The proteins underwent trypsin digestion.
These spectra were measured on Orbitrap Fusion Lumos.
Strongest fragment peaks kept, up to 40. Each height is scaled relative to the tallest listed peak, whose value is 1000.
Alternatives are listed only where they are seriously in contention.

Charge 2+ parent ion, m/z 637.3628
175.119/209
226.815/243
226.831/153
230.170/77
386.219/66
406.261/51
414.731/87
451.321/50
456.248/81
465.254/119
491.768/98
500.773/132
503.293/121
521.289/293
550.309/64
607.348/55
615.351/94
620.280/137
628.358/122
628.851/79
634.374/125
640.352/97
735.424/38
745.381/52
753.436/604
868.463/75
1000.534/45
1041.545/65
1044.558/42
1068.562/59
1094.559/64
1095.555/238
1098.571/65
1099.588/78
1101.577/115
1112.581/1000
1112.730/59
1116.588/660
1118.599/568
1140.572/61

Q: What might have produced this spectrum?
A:
1. (+304.21)-TDLHGTAVR (confidence 99%)

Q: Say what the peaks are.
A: 175.119 = y1, 503.293 = y5, 640.352 = y6, 753.436 = y7, 868.463 = y8, 406.261 = b1, 521.289 = b2, 634.374 = b3, 386.219 = b4 2+, 414.731 = b5 2+, 465.254 = b6 2+, 1000.534 = b7, 500.773 = b7 2+, 550.309 = b8 2+, 735.424 = y7-H2O, 456.248 = b6-H2O 2+, 491.768 = b7-H2O 2+, 628.358 = prec-H2O 2+, 628.851 = prec-NH3 2+

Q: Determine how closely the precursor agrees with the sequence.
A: We calculate m/z 637.3628, so the error is 0.0 ppm.

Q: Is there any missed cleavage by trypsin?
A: Zero missed sites.